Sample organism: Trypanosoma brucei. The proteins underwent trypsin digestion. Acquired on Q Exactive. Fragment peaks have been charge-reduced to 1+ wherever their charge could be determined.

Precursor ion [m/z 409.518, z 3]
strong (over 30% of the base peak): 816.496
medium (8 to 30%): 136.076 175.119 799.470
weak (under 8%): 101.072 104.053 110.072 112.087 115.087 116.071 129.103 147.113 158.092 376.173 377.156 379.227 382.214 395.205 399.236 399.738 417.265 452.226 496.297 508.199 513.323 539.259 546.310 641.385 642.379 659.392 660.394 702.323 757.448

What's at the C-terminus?
Residue: arginine (R).

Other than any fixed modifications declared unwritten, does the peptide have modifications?
No, none to report.

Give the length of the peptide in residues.
10 residues long.

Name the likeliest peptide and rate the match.
QQHMYSGGYR
Confidence in the match: very strong, 99%

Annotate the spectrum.
175.12 is y1; 395.21 is y3; 452.23 is y4; 539.26 is y5; 702.32 is y6; 158.09 is y1-NH3; 376.17 is b3-H2O; 377.16 is b3-NH3; 508.20 is b4-NH3; 101.07 is a1; 104.05 is immonium M; 110.07 is immonium H; 112.09 is immonium R-NH3; 136.08 is immonium Y

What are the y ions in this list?
y1, y3, y4, y5 and y6.